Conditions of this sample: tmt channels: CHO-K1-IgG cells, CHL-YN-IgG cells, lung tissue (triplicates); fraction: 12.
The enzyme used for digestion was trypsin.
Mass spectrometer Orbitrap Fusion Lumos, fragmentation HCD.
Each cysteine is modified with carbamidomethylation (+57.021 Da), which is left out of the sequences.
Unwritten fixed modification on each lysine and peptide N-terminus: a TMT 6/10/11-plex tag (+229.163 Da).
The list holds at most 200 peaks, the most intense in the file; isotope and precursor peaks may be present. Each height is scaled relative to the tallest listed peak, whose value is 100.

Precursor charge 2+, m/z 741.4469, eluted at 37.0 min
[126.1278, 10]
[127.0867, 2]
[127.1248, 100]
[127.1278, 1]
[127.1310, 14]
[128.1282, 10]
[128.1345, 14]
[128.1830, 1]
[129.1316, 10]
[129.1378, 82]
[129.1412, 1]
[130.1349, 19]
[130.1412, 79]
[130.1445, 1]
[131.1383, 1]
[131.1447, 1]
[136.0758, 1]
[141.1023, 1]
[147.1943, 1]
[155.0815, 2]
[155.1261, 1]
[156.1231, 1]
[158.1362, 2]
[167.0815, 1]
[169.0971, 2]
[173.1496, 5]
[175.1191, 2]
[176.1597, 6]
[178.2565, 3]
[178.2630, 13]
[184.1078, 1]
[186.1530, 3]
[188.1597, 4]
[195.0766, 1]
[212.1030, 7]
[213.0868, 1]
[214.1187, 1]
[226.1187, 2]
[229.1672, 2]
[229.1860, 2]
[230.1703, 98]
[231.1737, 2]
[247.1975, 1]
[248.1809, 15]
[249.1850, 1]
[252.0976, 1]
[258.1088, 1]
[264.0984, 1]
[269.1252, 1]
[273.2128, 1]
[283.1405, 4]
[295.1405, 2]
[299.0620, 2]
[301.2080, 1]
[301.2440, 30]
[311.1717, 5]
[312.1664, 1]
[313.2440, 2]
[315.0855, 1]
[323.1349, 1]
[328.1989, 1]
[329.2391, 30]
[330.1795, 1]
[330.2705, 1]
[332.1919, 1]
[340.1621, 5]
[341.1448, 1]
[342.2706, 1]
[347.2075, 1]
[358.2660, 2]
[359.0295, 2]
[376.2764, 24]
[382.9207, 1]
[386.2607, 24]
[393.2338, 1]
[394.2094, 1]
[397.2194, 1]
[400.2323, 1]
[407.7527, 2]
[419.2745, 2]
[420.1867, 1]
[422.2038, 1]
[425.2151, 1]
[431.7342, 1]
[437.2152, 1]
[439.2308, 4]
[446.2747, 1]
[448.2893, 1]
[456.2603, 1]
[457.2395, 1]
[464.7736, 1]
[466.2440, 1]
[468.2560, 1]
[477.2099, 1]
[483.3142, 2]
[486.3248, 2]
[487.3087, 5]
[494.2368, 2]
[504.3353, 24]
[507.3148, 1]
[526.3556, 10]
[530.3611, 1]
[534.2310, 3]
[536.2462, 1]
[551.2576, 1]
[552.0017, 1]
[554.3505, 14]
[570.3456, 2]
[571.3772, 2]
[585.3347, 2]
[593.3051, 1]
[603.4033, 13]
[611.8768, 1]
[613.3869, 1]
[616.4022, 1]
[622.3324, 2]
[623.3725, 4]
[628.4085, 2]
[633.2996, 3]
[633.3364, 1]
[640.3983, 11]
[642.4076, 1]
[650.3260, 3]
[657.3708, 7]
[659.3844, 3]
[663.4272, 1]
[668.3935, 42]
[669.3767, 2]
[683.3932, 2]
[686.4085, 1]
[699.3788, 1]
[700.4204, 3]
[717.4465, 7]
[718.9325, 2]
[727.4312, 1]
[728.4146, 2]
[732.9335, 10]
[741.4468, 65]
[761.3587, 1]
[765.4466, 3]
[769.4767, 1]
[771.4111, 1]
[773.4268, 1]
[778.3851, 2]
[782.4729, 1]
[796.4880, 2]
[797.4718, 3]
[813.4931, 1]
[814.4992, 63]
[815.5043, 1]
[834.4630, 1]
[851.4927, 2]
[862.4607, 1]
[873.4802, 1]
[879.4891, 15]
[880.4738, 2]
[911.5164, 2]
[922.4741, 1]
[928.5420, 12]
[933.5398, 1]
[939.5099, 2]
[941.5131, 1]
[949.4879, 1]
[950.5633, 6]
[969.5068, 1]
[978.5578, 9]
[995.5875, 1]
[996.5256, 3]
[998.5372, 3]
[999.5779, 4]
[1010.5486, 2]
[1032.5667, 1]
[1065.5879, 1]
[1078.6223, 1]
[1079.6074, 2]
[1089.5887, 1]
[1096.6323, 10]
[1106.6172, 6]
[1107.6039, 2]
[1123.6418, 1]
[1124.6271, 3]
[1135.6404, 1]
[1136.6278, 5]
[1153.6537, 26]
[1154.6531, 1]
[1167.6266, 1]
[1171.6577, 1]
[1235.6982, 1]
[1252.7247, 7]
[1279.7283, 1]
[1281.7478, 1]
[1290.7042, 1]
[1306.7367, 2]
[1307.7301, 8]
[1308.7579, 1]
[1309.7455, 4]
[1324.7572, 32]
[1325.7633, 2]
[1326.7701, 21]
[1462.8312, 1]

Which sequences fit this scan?
#1 VGPANPNVQK (very high)

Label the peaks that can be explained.
376.28: y1, 504.34: y2, 603.40: y3, 717.45: y4, 814.50: y5, 407.75: y5^2, 928.54: y6, 464.77: y6^2, 999.58: y7, 1096.63: y8, 1153.65: y9, 329.24: b1, 386.26: b2, 483.31: b3, 554.35: b4, 668.39: b5, 765.45: b6, 879.49: b7, 978.56: b8, 1106.62: b9, 486.32: y2-18, 487.31: y2-17, 700.42: y4-17, 797.47: y5-17, 911.52: y6-17, 456.26: y6-17^2, 1079.61: y8-17, 1136.63: y9-17, 862.46: b7-17, 1089.59: b9-17, 301.24: a1, 358.27: a2, 526.36: a4, 640.40: a5, 851.49: a7, 950.56: a8, 1078.62: a9, 732.93: p-17^2, 741.45: p^2, 127.09: int. GP-28, 141.10: int. PA-28, 155.08: int. GP, 169.10: int. PA, 184.11: int. NP-28, 212.10: int. NP, 214.12: int. NV, 226.12: int. GPA, 283.14: int. PAN, 311.17: int. PNV, 340.16: int. GPAN, 425.22: int. NPNV, 439.23: int. PNVQ, 494.24: int. PANPN, 593.31: int. PANPNV, 230.17: tag ion, 126.13: reporter ion, 127.12: reporter ion, 127.13: reporter ion, 127.13: reporter ion, 128.13: reporter ion, 128.13: reporter ion, 129.13: reporter ion, 129.14: reporter ion, 129.14: reporter ion, 130.13: reporter ion, 130.14: reporter ion, 130.14: reporter ion, 131.14: reporter ion, 131.14: reporter ion, 231.17: tag ion isotope, 815.50: y5 isotope, 1154.65: y9 isotope

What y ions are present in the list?
y1, y2, y3, y4, y5, y6, y7, y8 and y9.